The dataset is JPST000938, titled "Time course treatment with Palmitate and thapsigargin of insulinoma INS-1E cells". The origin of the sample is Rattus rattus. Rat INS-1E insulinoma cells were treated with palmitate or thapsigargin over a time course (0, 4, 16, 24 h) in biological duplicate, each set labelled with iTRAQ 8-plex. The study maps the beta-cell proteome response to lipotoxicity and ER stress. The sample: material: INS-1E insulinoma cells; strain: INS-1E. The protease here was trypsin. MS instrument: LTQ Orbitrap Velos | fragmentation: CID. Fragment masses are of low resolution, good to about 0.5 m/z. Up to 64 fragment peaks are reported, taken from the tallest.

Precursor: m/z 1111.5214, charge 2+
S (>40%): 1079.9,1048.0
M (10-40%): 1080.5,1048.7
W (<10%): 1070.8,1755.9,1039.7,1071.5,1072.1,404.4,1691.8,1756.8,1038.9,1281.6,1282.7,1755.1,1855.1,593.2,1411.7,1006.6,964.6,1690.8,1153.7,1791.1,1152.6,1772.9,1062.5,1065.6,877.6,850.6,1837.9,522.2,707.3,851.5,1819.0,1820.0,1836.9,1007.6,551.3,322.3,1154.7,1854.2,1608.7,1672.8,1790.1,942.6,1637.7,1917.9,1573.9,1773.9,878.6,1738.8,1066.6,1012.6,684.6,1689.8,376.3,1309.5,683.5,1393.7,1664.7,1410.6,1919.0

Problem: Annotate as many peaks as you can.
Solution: 322.3 = y2, 404.4 = b1, 593.2 = y5, 850.6 = y8, 964.6 = y9, 1048.7 = y10-NH3, 1065.6 = y10, 1066.6 = y10 isotope, 1070.8 = b6, 1152.6 = y11, 1281.6 = y12, 1282.7 = y12 isotope, 1411.7 = b10-H2O

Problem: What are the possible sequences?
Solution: (itraq8)-VM(ox)NM(ox)EESTNGSLAAEFR
Match probability: 99%

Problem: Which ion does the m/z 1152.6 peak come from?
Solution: The signal at m/z 1152.6 is annotated y11: the last 11 residues (STNGSLAAEFR), charge 1+.

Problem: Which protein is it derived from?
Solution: Signal transducer and activator of transcription 1 (Stat1, A0A0G2JX93, Rattus norvegicus), residues 815 to 831; the same sequence is also encoded elsewhere (other genes: 1).

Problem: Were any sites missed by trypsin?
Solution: No site was missed.